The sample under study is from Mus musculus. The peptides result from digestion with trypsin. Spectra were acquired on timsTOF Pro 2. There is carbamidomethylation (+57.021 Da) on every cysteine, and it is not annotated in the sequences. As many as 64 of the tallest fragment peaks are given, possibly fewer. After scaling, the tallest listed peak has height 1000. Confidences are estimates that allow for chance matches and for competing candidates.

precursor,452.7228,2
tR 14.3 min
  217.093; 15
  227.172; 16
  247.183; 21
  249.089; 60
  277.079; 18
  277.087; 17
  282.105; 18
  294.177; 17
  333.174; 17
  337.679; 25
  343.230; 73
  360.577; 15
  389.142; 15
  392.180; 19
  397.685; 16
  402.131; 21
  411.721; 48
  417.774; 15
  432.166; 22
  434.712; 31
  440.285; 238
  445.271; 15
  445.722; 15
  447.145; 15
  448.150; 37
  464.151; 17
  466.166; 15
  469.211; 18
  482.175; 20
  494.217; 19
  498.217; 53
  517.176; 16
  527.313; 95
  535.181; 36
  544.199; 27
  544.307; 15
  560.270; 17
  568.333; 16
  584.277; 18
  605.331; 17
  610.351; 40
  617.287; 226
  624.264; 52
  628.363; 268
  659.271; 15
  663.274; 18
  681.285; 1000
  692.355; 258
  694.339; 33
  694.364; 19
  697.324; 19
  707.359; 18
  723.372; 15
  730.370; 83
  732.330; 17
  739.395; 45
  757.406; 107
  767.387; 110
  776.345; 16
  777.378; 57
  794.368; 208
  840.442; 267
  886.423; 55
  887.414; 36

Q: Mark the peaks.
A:
- 249.089: a2
- 277.087: b2
- 343.230: y3
- 440.285: y4
- 498.217: b5-CH4SO
- 527.313: y5
- 544.199: b5-H2O
- 610.351: y6-H2O
- 628.363: y6
- 659.271: b6
- 694.339: b7-CH4SO
- 739.395: y7-H2O
- 757.406: y7

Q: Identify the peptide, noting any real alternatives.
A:
- M[Oxidation]ETSPPVK 99%

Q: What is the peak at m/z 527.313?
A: Peak at m/z 527.313, assigned y5: the last 5 residues (SPPVK), charge 1+.

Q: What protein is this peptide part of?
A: Versican core protein (Vcan, Q62059), residues 26 to 33.

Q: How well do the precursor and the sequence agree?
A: By calculation the m/z is 452.7259, which means an error of -6.8 ppm.